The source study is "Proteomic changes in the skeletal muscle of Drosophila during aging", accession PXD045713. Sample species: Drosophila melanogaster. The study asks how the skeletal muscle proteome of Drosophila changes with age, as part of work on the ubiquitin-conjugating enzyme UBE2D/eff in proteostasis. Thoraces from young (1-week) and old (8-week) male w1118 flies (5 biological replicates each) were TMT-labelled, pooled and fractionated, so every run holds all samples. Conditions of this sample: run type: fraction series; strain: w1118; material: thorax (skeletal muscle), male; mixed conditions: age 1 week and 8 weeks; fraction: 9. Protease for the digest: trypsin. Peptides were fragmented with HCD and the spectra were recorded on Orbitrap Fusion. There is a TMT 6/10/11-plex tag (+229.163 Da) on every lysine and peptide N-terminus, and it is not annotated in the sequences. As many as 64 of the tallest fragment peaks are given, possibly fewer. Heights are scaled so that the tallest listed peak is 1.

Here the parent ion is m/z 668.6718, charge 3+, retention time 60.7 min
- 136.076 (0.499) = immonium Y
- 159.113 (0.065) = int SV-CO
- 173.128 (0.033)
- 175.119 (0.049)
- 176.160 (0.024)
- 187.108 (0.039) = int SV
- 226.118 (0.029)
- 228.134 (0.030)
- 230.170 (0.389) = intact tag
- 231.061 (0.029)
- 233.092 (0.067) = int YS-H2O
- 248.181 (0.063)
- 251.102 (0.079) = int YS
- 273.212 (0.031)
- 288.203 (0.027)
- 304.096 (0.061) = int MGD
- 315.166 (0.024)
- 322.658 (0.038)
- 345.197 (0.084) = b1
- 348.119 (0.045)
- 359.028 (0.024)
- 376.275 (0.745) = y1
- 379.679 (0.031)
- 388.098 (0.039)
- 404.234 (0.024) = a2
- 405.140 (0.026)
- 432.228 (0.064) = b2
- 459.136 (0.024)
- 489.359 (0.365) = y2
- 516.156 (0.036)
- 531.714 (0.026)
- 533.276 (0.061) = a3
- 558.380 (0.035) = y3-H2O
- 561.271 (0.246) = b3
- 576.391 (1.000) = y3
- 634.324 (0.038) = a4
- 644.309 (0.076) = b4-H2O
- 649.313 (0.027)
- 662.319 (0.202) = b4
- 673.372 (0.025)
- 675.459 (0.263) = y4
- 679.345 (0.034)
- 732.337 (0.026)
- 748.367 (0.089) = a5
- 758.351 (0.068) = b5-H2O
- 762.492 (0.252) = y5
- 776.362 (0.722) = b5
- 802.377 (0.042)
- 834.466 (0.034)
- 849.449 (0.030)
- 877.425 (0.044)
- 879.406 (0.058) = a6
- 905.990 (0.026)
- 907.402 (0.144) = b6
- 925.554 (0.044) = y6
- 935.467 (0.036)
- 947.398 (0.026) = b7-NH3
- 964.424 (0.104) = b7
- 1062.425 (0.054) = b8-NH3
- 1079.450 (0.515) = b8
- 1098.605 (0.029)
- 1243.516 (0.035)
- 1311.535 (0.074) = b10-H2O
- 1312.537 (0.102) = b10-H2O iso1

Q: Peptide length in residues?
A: Its length is 14 residues.

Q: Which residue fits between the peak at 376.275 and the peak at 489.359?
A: The gap comes to 113.084. The residue that fits is leucine or isoleucine (L/I), residue mass 113.084.

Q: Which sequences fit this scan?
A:
1. DSETNMGDYSVSLK, probability 99%

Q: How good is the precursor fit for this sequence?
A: Referenced to the computed m/z of 668.6714, the error is +0.6 ppm.